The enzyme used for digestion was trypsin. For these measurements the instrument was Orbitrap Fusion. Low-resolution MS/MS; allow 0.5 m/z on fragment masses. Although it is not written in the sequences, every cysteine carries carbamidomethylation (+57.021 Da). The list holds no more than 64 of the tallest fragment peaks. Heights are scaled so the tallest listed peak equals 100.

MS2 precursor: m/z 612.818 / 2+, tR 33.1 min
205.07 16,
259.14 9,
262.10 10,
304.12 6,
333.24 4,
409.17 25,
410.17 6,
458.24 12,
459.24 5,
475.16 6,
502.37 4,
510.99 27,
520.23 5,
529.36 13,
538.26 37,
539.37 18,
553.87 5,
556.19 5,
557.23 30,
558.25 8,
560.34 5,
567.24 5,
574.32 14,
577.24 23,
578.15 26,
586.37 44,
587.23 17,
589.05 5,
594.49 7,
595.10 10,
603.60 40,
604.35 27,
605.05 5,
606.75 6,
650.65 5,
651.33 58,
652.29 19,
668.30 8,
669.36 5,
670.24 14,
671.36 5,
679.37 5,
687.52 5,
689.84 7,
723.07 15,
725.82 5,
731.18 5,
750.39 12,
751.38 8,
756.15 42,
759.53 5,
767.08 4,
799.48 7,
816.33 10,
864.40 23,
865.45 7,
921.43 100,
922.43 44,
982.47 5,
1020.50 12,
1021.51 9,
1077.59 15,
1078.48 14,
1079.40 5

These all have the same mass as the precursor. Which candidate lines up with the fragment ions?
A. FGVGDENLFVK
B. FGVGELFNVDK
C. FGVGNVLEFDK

Option C. Series b and y, matched ions: 10 for A, 13 for B and 18 for C.

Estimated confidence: 99%
Ion assignments:
262.10: y2
409.17: y3
538.26: y4
651.33: y5
750.39: y6
864.40: y7
921.43: y8
1020.50: y9
510.99: y9^2
1077.59: y10
205.07: b2
304.12: b3
475.16: b5
574.32: b6
816.33: b8
520.23: y4-H2O
458.24: b5-NH3
556.19: b6-H2O
557.23: b6-NH3
670.24: b7-NH3
799.48: b8-NH3
333.24: a4
603.60: p-H2O^2
410.17: y3 M+1
459.24: b5-NH3 M+1
558.25: b6-NH3 M+1
652.29: y5 M+1
671.36: b7-NH3 M+1
751.38: y6 M+1
865.45: y7 M+1
922.43: y8 M+1
1021.51: y9 M+1